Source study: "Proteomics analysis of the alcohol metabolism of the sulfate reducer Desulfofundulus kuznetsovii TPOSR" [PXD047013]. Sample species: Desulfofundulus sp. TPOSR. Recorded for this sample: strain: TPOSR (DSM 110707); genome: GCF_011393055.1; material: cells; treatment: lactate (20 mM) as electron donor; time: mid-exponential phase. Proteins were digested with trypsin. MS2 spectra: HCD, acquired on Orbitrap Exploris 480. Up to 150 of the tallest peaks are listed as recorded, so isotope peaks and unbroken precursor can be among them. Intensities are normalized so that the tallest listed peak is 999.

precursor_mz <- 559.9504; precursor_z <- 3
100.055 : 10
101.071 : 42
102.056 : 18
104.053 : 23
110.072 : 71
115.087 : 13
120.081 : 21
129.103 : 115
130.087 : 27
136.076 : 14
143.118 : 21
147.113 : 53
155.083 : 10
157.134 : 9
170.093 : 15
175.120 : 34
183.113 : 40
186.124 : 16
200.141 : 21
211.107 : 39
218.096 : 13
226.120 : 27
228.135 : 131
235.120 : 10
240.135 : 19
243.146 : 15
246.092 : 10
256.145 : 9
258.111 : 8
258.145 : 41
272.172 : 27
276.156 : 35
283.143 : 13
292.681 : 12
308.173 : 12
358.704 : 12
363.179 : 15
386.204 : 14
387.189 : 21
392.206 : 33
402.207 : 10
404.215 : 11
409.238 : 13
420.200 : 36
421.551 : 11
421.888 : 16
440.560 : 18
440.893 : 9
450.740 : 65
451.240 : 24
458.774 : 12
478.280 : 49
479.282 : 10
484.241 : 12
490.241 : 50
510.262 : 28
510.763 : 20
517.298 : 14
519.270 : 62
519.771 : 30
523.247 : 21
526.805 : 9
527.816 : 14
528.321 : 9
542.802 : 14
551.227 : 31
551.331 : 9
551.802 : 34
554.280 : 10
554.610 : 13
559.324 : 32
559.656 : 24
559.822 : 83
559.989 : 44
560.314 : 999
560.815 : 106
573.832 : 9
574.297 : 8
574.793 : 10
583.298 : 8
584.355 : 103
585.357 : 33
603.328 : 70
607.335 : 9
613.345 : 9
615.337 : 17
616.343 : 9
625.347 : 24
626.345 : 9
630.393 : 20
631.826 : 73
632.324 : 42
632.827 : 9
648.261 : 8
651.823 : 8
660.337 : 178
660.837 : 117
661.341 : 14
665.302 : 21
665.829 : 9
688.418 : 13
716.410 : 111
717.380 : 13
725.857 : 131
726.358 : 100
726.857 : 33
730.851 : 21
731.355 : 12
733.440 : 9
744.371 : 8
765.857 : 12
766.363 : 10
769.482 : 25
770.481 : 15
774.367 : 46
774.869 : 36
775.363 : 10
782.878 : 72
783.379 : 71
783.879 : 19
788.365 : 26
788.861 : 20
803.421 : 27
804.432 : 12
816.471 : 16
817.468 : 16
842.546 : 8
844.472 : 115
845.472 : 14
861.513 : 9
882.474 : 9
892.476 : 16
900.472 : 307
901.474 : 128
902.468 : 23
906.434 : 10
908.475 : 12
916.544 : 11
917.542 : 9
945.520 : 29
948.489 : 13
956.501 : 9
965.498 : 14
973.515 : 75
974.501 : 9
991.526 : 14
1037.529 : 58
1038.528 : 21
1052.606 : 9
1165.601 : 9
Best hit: LNMGPQHPSTHGVFR [secure, 99%]
Molecular formula: C73H112N24O20S
Monoisotopic mass: 1676.8205 Da
Error: +5.3 ppm
Explained intensity: 43%
Residues whose order the peaks leave open: S9-T10, G12-F14
Explained peaks: y1 at 175.120, y4 at 478.280, y5 at 615.337, y5^2 at 308.173, y7 at 803.421, y8 at 900.472, y8^2 at 450.740, y9 at 1037.529, y9^2 at 519.270, y10 at 1165.601, y10^2 at 583.298, y11^2 at 631.826, y12^2 at 660.337, y12^3 at 440.560, y13^2 at 725.857, y13^3 at 484.241, y14^2 at 782.878, b2 at 228.135, y9-H2O^2 at 510.262, y10-H2O^2 at 574.297, y12-NH3^2 at 651.823, y14-NH3^2 at 774.367, b2-NH3 at 211.107, b10-H2O^2 at 523.247, a2 at 200.141, parent-NH3^3 at 554.280, GP internal at 155.083, NM-CO internal at 218.096, PQ internal at 226.120, HP internal at 235.120, NM internal at 246.092, GPQ internal at 283.143, PQH internal at 363.179, GPQH internal at 420.200, Imm-Q at 101.071, Imm-M at 104.053, Imm-H at 110.072, Imm-F at 120.081, y12^3 isotope at 440.893, y8^2 isotope at 451.240, y4 isotope at 479.282, y9-H2O^2 isotope at 510.763, y9^2 isotope at 519.771, parent-NH3^3 isotope at 554.610, y10-H2O^2 isotope at 574.793, y5 isotope at 616.343, y11^2 isotope at 632.324, y11^2 2nd isotope at 632.827, y12^2 isotope at 660.837, y12^2 2nd isotope at 661.341, y13^2 isotope at 726.358, y13^2 2nd isotope at 726.857, y14-NH3^2 isotope at 774.869, y14^2 isotope at 783.379, y14^2 2nd isotope at 783.879, y8 isotope at 901.474, y9 isotope at 1038.528